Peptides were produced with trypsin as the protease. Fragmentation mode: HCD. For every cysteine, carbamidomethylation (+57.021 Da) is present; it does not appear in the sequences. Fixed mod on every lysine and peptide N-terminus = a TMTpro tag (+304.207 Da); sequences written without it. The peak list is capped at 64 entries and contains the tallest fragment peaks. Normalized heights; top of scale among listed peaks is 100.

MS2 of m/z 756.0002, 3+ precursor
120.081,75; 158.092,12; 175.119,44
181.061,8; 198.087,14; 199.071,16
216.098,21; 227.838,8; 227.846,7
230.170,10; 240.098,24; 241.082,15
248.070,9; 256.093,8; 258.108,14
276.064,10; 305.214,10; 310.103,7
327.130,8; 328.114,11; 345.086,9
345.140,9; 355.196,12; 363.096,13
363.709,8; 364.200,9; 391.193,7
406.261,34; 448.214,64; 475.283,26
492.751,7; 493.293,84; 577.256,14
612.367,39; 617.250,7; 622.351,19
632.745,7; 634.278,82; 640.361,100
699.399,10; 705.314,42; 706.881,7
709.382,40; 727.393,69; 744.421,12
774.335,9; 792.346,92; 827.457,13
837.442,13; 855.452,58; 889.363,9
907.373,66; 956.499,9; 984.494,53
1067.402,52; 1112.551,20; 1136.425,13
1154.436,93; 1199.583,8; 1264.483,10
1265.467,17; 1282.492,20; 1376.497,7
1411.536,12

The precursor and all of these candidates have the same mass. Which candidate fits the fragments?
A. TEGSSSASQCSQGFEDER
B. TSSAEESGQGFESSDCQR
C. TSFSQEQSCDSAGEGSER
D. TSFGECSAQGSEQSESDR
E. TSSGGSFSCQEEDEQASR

Choice C (TSFSQEQSCDSAGEGSER).

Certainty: 99%
Peak labels: 120.08 -> imm(F); 158.09 -> y1-NH3; 175.12 -> y1; 216.10 -> y4-NH3 2+; 240.10 -> int. QE-H2O; 248.07 -> int. SC; 258.11 -> int. QE; 276.06 -> int. CD; 305.21 -> tag ion; 327.13 -> int. SQE-H2O; 345.09 -> int. SCD-H2O; 345.14 -> int. SQE; 363.10 -> int. SCD; 391.19 -> y3; 406.26 -> b1; 448.21 -> y4; 475.28 -> b2-H2O; 493.29 -> b2; 577.26 -> y5; 612.37 -> a3; 617.25 -> y6-NH3; 622.35 -> b3-H2O; 632.75 -> y12-H2O 2+; 634.28 -> y6; 640.36 -> b3; 699.40 -> a4; 705.31 -> y7; 709.38 -> b4-H2O; 727.39 -> b4; 774.34 -> y8-H2O; 792.35 -> y8; 827.46 -> a5; 837.44 -> b5-H2O; 855.45 -> b5; 889.36 -> y9-H2O; 907.37 -> y9; 956.50 -> a6; 984.49 -> b6; 1067.40 -> y10; 1112.55 -> b7; 1136.43 -> y11-H2O; 1154.44 -> y11; 1199.58 -> b8; 1264.48 -> y12-H2O; 1265.47 -> y12-NH3; 1282.49 -> y12; 1411.54 -> y13